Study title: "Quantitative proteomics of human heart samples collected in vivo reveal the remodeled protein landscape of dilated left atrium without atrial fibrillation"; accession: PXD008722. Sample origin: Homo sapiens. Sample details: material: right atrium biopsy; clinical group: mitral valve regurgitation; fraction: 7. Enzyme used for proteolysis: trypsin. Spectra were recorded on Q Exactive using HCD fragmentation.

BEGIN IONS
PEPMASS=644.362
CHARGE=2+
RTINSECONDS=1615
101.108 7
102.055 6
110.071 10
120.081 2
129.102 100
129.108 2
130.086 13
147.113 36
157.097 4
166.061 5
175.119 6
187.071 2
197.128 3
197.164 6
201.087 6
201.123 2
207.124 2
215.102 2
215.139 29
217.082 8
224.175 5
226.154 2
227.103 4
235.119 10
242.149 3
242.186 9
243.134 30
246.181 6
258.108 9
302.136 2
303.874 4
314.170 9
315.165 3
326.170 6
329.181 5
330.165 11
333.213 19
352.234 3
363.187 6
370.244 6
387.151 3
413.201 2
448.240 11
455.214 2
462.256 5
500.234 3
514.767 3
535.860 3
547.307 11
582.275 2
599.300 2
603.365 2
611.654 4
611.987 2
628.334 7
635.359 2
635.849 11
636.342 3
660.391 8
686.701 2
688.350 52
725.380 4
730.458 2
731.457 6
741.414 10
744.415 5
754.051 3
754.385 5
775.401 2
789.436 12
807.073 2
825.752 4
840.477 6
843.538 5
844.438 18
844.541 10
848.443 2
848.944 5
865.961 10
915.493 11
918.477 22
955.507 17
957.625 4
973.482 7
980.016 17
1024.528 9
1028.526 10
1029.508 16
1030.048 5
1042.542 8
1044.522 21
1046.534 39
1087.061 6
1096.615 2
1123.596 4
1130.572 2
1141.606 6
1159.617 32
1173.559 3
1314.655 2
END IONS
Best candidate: KLQEEIVN(deam)SVK
How sure: 99%
Formula: C56H98N14O20
Calculated monoisotopic mass: 1286.7082 Da
Organism: Homo sapiens
Neutral mass: 1286.709 Da
Residues whose order the peaks leave open: none
Identified fragments: 129.102 y1-H2O, 1046.534 y9, 147.113 y1, 1159.617 y10, 918.477 y8, 333.213 y3, 955.507 b8, 1029.508 y9-NH3, 130.086 y1-NH3, 789.436 y7, 547.307 y5, 448.240 y4, 635.849 parent-NH3++, 741.414 b6, 1028.526 y9-H2O, 242.186 b2, 1024.528 b9-H2O, 1042.542 b9, 660.391 y6, 628.334 b5, 101.108 a1, 370.244 b3, 102.055 imm E, 840.477 b7, 246.181 y2, 1141.606 b10, 224.175 b2-H2O, 1123.596 b10-H2O, 352.234 b3-H2O, 387.151 internal QEE, 514.767 y9-H2O++, 500.234 internal LQEE, 302.136 internal VN(deam)S, 635.359 parent-H2O++